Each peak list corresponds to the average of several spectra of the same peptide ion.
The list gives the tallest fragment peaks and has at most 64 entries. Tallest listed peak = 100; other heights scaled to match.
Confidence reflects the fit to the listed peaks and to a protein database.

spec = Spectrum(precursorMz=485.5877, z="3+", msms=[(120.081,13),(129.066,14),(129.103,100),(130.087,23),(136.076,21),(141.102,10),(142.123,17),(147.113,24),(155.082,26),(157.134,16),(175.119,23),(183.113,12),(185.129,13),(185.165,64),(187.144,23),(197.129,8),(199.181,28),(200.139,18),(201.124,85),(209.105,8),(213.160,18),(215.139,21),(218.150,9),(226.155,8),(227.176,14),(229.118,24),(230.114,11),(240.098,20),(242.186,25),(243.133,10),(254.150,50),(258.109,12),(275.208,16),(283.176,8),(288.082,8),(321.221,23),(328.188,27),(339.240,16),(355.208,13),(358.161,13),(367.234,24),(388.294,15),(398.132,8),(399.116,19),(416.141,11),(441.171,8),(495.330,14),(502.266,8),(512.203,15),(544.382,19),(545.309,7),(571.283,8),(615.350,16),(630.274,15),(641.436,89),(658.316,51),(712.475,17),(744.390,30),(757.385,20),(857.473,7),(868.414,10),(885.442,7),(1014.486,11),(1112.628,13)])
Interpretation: LVDIEQVSS(fo)THAK (leaning) / LVDIEQVSST(fo)HAK (doubtful)
Positional isomers that this scan does not fully resolve.
Protein: DNA-directed RNA polymerase subunit alpha (rpoA, P0A7Z4)
Organism: Escherichia coli
Fragment annotation, taking the likeliest candidate:
129.103 → y1-18
201.124 → y2-17
185.165 → a2
658.316 → y6
328.188 → b3
147.113 → y1
130.087 → y1-17
757.385 → y7
200.139 → y2-18
213.160 → b2
355.208 → y3
358.161 → int. DIE
1014.486 → y9
868.414 → y8-17
218.150 → y2
441.171 → int. SS(fo)TH
571.283 → y5
885.442 → y8

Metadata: Biological source: Escherichia coli. Precursors were fragmented using HCD.